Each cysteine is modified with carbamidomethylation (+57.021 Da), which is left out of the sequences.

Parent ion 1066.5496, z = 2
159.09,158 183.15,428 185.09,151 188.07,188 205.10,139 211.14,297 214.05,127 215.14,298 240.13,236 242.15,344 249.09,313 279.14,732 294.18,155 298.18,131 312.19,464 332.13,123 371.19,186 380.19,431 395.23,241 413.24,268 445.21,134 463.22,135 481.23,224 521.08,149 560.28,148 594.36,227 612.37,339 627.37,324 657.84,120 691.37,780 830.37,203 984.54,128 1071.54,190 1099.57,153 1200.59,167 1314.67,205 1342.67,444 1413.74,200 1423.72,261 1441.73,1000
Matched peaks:
279.14 → y2 +M(+15.99)L
380.19 → y3 +T
481.23 → y4 +T
691.37 → y6 +PI
242.15 → b2 +LQ
371.19 → b3 +E
612.37 → b5 +KL
984.54 → b8 +KED
1099.57 → b9 +D
1342.67 → b11 +GW
1441.73 → b12 +V
215.14 → y2-CH4SO
463.22 → y4-H2O
627.37 → y6-CH4SO
594.36 → b5-H2O
1423.72 → b12-H2O
1314.67 → a11
1413.74 → a12
183.15 → PI-CO internal
211.14 → PI internal
249.09 → TM(+15.99) internal
294.18 → PIT-H2O internal
312.19 → PIT internal
413.24 → PITT internal
560.28 → PITTM(+15.99) internal
159.09 → Imm-W
Best hit: LQEKLKEDDGWVPITTM(+15.99)L, probability 99%
Mods: oxidation on M17; Monoisotopic mass: 2131.0871 Da; Cleavages seen: 10 of 17; From protein: Lupus La protein (ssb-1, O01806); Species: Caenorhabditis elegans; Precursor neutral mass: 2131.085 Da

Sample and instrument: In terms of species, the sample is from Caenorhabditis elegans. Digestion protease: chymotrypsin.